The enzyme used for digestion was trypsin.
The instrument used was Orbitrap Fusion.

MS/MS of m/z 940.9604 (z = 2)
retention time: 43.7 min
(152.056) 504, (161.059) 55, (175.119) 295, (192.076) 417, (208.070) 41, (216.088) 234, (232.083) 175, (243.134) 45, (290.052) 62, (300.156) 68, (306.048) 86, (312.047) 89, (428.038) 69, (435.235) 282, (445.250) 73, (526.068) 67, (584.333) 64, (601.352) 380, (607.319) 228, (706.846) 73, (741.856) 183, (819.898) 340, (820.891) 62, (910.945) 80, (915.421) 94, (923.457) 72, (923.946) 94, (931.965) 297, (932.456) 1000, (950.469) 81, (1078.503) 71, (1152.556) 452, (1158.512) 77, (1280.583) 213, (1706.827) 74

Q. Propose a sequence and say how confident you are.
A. IEGVAHVQDESDRNGVR (99%)

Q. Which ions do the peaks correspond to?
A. 932.46 [y8], 601.35 [y5], 819.90 [y15 2+], 931.97 [p-H2O 2+], 175.12 [y1], 607.32 [b6], 1280.58 [b12], 741.86 [y13 2+], 915.42 [y8-NH3], 1158.51 [y10-NH3], 1706.83 [b16], 445.25 [y4], 1078.50 [b10], 300.16 [b3], 584.33 [y5-NH3], 243.13 [b2]

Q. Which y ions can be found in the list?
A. y1, y4, y5, y8, y13 and y15.